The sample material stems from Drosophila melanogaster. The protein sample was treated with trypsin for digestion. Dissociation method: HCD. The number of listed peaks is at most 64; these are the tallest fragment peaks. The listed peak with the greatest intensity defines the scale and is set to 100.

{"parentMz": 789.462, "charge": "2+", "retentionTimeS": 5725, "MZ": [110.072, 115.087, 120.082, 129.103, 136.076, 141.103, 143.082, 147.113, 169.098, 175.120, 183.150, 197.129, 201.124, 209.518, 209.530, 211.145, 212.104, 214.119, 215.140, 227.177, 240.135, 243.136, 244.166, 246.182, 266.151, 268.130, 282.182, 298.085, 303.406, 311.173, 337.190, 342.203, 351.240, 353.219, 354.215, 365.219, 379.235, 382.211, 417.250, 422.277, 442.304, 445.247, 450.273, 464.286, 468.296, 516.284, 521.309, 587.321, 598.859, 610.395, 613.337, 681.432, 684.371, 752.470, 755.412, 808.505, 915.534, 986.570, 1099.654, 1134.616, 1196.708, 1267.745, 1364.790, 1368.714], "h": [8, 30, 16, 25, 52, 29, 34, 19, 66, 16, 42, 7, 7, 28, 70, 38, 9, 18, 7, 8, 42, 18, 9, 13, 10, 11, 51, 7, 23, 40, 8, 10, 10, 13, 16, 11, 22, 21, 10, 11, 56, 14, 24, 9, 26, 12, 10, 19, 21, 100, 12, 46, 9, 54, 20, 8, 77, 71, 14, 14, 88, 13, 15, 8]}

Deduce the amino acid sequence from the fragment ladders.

The precursor m/z of 789.462 at charge 2+ translates to a neutral mass of 1576.909 Da.

y series, C-terminal end first, starting from the mass of water plus a proton (19.018):
y1 147.113: +128.095 = K
y2 246.182: +99.069 = V
y4 442.304: +196.122 = tentatively P + V, order unknown
y6 610.395: +168.091 = tentatively A + P, order unknown
y7 681.432: +71.037 = A
y8 752.470: +71.038 = A
y9 915.534: +163.064 = Y
y10 986.570: +71.036 = A
y11 1099.654: +113.084 = L/I
y12 1196.708: +97.054 = P
y13 1267.745: +71.037 = A
y14 1364.790: +97.045 = P
How far from the last y ion to MH+? 213.13 = tentatively G + R, or N + V, order unknown

Reading the b ions from the N-terminus, with a proton (1.007) as the start:
b2 143.082: +142.075 = possibly A + A
b3 214.119: +71.037 = A
b4 311.173: +97.054 = P
b5 382.211: +71.038 = A

Reading, N- to C-terminus: <142.075>APAPLAYAA<168.091><196.122>VK (unresolved stretches are given as masses). I and L are not distinguished.

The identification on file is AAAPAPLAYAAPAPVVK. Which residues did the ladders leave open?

142.075 = AA (calculated 142.074)
168.091 = PA (calculated 168.090)
196.122 = PV (calculated 196.121)
Whole peptide: calculated 1576.898 Da, measured 1576.909.

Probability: 99%
Explained peaks: 115.087 -> a2, 129.103 -> y1-H2O, 136.076 -> immonium Y, 141.103 -> int AP-CO, 143.082 -> b2, 147.113 -> y1, 169.098 -> int AP, 183.150 -> int PL-CO, 197.129 -> int PV, 211.145 -> int PL, 214.119 -> b3, 240.135 -> int AAP, 246.182 -> y2, 266.151 -> int PAP, 282.182 -> int APL, 311.173 -> b4, 337.190 -> int APAP, 353.219 -> int APLA, 354.215 -> a5, 365.219 -> int PAPV, 379.235 -> int PAPL, 382.211 -> b5, 442.304 -> y4, 445.247 -> int PLAY, 450.273 -> int PAPLA, 464.286 -> int PAPVV, 516.284 -> int PLAYA, 587.321 -> int PLAYAA, 598.859 -> y12^2, 610.395 -> y6, 613.337 -> int PAPLAY, 681.432 -> y7, 752.470 -> y8, 915.534 -> y9, 986.570 -> y10, 1099.654 -> y11, 1196.708 -> y12, 1267.745 -> y13, 1364.790 -> y14